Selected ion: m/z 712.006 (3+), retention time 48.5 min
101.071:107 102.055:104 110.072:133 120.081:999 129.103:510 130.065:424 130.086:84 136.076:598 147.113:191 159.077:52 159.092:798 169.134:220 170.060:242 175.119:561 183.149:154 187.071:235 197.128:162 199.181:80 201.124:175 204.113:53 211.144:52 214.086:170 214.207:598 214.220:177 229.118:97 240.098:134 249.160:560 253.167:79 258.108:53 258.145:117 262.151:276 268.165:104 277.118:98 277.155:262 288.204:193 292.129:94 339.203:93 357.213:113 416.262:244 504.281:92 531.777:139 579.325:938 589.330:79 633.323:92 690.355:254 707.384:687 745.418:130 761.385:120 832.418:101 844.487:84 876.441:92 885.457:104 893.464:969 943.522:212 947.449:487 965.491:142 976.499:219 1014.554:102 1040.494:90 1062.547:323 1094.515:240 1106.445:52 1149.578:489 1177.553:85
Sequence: KVEFEQADFM(ox)WQYQLR
Estimated confidence: 99%
Other candidates: nothing close
Formula: C98H140N24O28S
Calculated mass: 2132.9990 Da
Bonds covered: 13 of 15
Order not shown by the fragments: K1-E3
What each peak is:
imm(Q) 101.071
imm(E) 102.055
imm(F) 120.081
imm(Y) 136.076
internal-AD-CO 159.077
imm(W) 159.092
y1 175.119
internal-AD 187.071
internal-VE-CO 201.124
b2-NH3 211.144
internal-VE 229.118
internal-EQ-H2O 240.098
internal-EQ 258.108
internal-EF 277.118
y2 288.204
internal-QY 292.129
b3-H2O 339.203
b3 357.213
y3 416.262
b4 504.281
y4 579.325
b5 633.323
y5-NH3 690.355
y5 707.384
b6 761.385
b7 832.418
y6-NH3 876.441
y6 893.464
b8 947.449
y7-CH4SO 976.499
y7 1040.494
b9 1094.515
b10-CH4SO 1177.553

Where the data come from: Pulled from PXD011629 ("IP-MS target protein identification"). Recorded for this sample: material: SDS-PAGE gel band of immunoprecipitate; treatment: immunoprecipitation with monoclonal antibody; extract: antibody pull-down, in-gel digest. Peptides were produced with trypsin as the protease. Method used for fragmentation: HCD.